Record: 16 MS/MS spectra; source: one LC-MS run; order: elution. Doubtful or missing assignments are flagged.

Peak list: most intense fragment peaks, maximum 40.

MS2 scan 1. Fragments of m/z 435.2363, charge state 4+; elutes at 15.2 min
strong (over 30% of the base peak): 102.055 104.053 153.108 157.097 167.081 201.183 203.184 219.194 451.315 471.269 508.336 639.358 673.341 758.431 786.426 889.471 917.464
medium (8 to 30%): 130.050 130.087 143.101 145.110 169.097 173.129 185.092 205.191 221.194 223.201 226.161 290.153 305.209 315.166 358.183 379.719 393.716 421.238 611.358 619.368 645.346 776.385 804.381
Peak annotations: {"102.055": "imm. E", "104.053": "imm. M", "173.129": "a_2", "226.161": "y_1++", "315.166": "b_3", "358.183": "internal SNR", "393.716": "b_7++", "451.315": "y_1", "471.269": "b_4", "508.336": "y_2", "611.358": "a_6", "619.368": "y_3-H2O", "639.358": "b_6", "758.431": "a_7", "786.426": "b_7", "889.471": "a_8", "917.464": "b_8"}
First choice: ISNRPAFMPSEGK[iTRAQ8plex] (confidence 0.50) or LSNRPAFMPSEGK[iTRAQ8plex] (confidence 0.50)

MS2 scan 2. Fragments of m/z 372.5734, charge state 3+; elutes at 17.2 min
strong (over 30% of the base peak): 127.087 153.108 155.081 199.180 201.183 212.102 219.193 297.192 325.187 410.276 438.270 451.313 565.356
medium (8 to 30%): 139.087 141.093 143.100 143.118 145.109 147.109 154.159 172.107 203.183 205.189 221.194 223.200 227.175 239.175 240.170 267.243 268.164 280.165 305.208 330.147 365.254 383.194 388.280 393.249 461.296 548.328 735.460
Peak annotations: {"199.180": "a_2", "212.102": "internal GPG", "227.175": "b_2", "268.164": "internal LGP", "305.208": "tag ion", "325.187": "internal LGPG", "410.276": "a_5", "438.270": "b_5", "451.313": "y_1", "548.328": "y_2-NH3", "565.356": "y_2", "735.460": "y_4"}
First choice: ILGPGLNK[iTRAQ8plex] (confidence 0.99)
Elemental formula: C44[13C]7H90N13[15N]O13 | Mass error: -3.0 ppm | Share of listed intensity explained: 39%

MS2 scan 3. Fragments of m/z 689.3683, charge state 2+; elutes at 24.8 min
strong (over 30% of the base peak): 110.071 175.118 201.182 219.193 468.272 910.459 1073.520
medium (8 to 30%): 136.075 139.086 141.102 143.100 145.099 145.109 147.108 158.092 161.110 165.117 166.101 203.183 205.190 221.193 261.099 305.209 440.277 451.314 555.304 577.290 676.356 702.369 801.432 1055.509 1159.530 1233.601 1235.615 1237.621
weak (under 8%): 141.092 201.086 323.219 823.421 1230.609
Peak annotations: {"136.075": "imm. Y", "158.092": "y_1-NH3", "175.118": "y_1", "305.209": "tag ion", "440.277": "a_1", "468.272": "b_1", "555.304": "b_2", "577.290": "y_5", "676.356": "y_6", "702.369": "b_3", "801.432": "b_4", "823.421": "y_7", "910.459": "y_8"}
First choice: [iTRAQ8plex]-YSFVTTAER (confidence 0.99)
Elemental formula: C55[13C]7H96N15[15N]O19 | Mass error: -1.6 ppm | Share of listed intensity explained: 35%

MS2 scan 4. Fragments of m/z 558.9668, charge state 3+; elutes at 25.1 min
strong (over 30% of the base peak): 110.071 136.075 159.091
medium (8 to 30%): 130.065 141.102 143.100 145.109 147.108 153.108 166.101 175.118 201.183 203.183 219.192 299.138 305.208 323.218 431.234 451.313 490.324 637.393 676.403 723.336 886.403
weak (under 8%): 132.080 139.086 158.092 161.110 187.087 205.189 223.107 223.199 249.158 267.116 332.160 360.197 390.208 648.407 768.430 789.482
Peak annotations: {"136.075": "imm. Y", "158.092": "y_1-NH3", "159.091": "imm. W", "175.118": "y_1", "305.208": "tag ion", "360.197": "y_3", "431.234": "y_4", "490.324": "b_2", "648.407": "a_3", "676.403": "b_3", "723.336": "y_6", "789.482": "b_4", "886.403": "y_7"}
First choice: K[iTRAQ8plex]GWLYYEAGQR (confidence 0.85) or [iTRAQ8plex]-KGWLYYEAGQR (confidence 0.05)
Elemental formula: C71[13C]7H115N20[15N]O20 | Mass error: -2.8 ppm | Share of listed intensity explained: 51%

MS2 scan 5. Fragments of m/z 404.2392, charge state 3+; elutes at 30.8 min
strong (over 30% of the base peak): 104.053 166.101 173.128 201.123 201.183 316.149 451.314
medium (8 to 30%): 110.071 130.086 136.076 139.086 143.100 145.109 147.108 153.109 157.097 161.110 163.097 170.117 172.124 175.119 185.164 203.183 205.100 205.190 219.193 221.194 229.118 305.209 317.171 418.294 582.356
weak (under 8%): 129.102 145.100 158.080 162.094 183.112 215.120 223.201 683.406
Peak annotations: {"104.053": "imm. M", "173.128": "a_2", "183.112": "b_2-H2O", "201.123": "b_2", "229.118": "internal LD", "305.209": "tag ion", "316.149": "b_3", "451.314": "y_1", "582.356": "y_2", "683.406": "y_3"}
First choice: SLDLVTMK[iTRAQ8plex] (confidence 0.98)
Elemental formula: C46[13C]7H95N12[15N]O16S | Mass error: +1.0 ppm | Share of listed intensity explained: 53%

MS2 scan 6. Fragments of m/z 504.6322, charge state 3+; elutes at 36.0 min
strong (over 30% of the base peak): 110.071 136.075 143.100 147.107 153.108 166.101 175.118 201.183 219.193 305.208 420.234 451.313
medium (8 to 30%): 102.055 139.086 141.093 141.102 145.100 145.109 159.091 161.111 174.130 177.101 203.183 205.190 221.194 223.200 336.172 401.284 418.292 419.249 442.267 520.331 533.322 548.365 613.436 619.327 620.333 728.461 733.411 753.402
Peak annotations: {"110.071": "imm. H", "175.118": "y_1", "336.172": "b_3++", "401.284": "y_3", "442.267": "b_1", "613.436": "y_5", "728.461": "y_6"}
First choice: [iTRAQ8plex]-HN[Deamidated]NLDLVIIR (confidence 0.50) or [iTRAQ8plex]-HNN[Deamidated]LDLVIIR (confidence 0.25)

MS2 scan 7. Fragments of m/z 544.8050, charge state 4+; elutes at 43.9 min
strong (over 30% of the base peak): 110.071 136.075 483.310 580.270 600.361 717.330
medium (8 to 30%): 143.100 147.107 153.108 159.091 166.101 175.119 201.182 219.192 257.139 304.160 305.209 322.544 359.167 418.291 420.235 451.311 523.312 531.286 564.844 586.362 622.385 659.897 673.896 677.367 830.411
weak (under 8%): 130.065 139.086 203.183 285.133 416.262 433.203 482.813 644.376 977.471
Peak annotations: none
First choice: unidentified

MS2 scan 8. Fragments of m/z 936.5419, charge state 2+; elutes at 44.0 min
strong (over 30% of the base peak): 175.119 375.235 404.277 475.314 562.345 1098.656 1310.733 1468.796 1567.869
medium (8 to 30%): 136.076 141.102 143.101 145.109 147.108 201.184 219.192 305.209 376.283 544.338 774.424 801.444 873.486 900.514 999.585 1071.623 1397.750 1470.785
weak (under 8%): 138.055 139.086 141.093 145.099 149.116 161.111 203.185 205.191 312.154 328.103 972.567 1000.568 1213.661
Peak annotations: none
First choice: no peptide assigned

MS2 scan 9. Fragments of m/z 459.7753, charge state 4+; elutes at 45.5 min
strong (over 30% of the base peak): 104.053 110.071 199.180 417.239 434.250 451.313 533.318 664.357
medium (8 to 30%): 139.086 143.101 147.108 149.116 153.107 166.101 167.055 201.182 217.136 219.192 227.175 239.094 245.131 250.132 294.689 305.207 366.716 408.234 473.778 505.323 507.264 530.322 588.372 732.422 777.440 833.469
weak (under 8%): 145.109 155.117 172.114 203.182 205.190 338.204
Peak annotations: none
First choice: unknown

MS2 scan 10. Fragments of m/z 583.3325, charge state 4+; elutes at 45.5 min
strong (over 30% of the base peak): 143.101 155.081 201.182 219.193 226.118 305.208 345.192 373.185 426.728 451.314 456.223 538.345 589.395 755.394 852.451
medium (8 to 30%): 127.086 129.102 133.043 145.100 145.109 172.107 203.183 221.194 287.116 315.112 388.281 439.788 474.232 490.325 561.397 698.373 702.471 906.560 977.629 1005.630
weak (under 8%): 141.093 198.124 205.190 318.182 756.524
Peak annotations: {"133.043": "imm. C(cam)", "226.118": "internal PGA", "305.208": "tag ion", "315.112": "internal PGC[Carbamidomethyl]", "373.185": "internal PGAF", "426.728": "y_5++", "451.314": "y_1", "474.232": "internal PGAFT", "490.325": "b_2", "538.345": "y_2", "561.397": "a_3", "589.395": "b_3", "698.373": "y_3", "702.471": "b_4", "755.394": "y_4", "852.451": "y_5", "906.560": "b_6", "977.629": "a_7", "1005.630": "b_7"}
First choice: K[iTRAQ8plex]GVLFGVPGAFTPGC[Carbamidomethyl]SK[iTRAQ8plex] (confidence 0.98)
Elemental formula: C93[13C]14H172N26[15N]2O27S | Mass error: -3.0 ppm | Share of listed intensity explained: 58%

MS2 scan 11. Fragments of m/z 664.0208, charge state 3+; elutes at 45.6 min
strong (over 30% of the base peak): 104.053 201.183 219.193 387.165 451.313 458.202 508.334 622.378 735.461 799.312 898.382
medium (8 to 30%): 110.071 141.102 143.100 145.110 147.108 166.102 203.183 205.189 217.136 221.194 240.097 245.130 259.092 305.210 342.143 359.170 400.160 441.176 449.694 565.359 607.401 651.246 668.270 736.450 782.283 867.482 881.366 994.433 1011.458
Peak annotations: {"104.053": "imm. M", "110.071": "imm. H", "217.136": "internal IM-CO", "245.130": "internal IM", "305.210": "tag ion", "400.160": "b_7++", "441.176": "b_8-NH3++", "449.694": "b_8++", "451.313": "y_1", "565.359": "y_2", "622.378": "y_3", "651.246": "b_6-NH3", "668.270": "b_6", "735.461": "y_4", "782.283": "b_7-NH3", "799.312": "b_7", "881.366": "b_8-NH3", "898.382": "b_8", "994.433": "b_9-NH3", "1011.458": "b_9"}
First choice: QHSNSNMVIMLIGNK[iTRAQ8plex] (confidence 0.99)
Elemental formula: C77[13C]7H144N25[15N]O25S2 | Mass error: -1.8 ppm | Share of listed intensity explained: 49%

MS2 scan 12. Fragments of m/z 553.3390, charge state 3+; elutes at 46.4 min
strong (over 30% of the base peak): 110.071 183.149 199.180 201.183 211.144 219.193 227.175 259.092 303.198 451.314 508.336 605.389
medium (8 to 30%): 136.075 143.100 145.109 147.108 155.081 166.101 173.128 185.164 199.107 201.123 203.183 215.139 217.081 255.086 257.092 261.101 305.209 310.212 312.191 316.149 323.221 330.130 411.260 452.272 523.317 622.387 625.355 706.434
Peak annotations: {"199.180": "a_2", "227.175": "b_2", "303.198": "y_3++", "305.209": "tag ion", "310.212": "b_3-H2O", "312.191": "internal LTP", "316.149": "internal SLD", "411.260": "internal TPLV", "451.314": "y_1", "508.336": "y_2", "605.389": "y_3", "625.355": "internal PLVSLD", "706.434": "y_4"}
First choice: ILTPLVSLDTPGK[iTRAQ8plex] (confidence 0.85)
Elemental formula: C69[13C]7H132N17[15N]O22 | Mass error: -1.0 ppm | Share of listed intensity explained: 46%

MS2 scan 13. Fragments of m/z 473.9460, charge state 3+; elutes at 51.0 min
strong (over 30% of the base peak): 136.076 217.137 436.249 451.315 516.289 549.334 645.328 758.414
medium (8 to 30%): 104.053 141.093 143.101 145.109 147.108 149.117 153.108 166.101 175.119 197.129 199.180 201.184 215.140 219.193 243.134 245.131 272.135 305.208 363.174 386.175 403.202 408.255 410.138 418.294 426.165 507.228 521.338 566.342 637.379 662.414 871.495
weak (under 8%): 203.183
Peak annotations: {"104.053": "imm. M", "175.119": "y_1", "215.140": "internal E[Methyl]V-CO", "243.134": "internal E[Methyl]V", "272.135": "y_2-NH3", "305.208": "tag ion", "386.175": "y_3-NH3", "403.202": "y_3", "408.255": "a_1", "436.249": "b_1", "521.338": "a_2", "549.334": "b_2", "645.328": "y_5", "662.414": "b_3", "758.414": "y_6", "871.495": "y_7"}
First choice: [iTRAQ8plex]-MILLE[Methyl]VNNR (confidence 0.55)

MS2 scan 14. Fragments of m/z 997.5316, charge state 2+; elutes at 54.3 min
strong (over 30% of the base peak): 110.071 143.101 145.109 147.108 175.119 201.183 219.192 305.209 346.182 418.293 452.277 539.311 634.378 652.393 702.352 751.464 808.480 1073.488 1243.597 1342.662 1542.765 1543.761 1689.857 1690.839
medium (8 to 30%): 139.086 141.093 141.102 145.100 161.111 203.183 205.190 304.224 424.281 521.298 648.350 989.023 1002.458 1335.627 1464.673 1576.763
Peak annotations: none
First choice: unassigned

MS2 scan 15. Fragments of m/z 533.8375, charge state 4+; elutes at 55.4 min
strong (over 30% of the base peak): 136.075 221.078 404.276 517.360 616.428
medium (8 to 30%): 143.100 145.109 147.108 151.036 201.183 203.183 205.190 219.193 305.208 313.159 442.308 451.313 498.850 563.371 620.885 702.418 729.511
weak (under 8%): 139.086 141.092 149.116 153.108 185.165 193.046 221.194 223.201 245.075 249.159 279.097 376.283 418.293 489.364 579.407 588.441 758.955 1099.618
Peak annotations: {"136.075": "imm. Y", "245.075": "internal DE", "279.097": "internal YD", "305.208": "tag ion", "376.283": "a_1", "404.276": "b_1", "442.308": "y_2++", "451.313": "y_1", "489.364": "a_2", "498.850": "y_3++", "517.360": "b_2", "563.371": "y_4++", "616.428": "b_3", "620.885": "y_5++", "702.418": "y_6++", "729.511": "b_4", "758.955": "y_7++"}
First choice: [iTRAQ8plex]-VLVLYDEIK[iTRAQ8plex]K[iTRAQ8plex] (confidence 0.45) or [iTRAQ8plex]-VLVLYDELK[iTRAQ8plex]K[iTRAQ8plex] (confidence 0.45)

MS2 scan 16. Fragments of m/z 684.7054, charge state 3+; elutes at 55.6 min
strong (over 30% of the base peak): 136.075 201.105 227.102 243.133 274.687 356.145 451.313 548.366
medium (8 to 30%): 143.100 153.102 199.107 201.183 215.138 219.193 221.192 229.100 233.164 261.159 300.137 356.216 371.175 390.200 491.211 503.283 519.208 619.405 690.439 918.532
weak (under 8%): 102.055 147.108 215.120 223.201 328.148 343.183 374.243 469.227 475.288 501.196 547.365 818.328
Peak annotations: {"102.055": "imm. E", "136.075": "imm. Y", "199.107": "internal PE-CO", "201.105": "internal PM-CO", "215.138": "a_2", "227.102": "internal PE", "229.100": "internal PM", "233.164": "internal LF-CO", "243.133": "b_2", "261.159": "internal LF", "274.687": "y_2++", "300.137": "internal PMA", "356.145": "internal PEE", "356.216": "b_3", "371.175": "internal PMAA", "374.243": "internal LFL", "390.200": "internal ELF", "451.313": "y_1", "469.227": "internal LPEE", "475.288": "a_4", "503.283": "b_4", "519.208": "internal PEEY", "548.366": "y_2", "619.405": "y_3", "690.439": "y_4", "918.532": "y_6"}
First choice: LELFLPEEYPMAAPK[iTRAQ8plex] (confidence 0.99)
Elemental formula: C90[13C]7H150N19[15N]O26S | Mass error: -0.6 ppm | Share of listed intensity explained: 84%

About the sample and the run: The sample was digested using trypsin. The mass spectrometer used for acquisition was Q Exactive.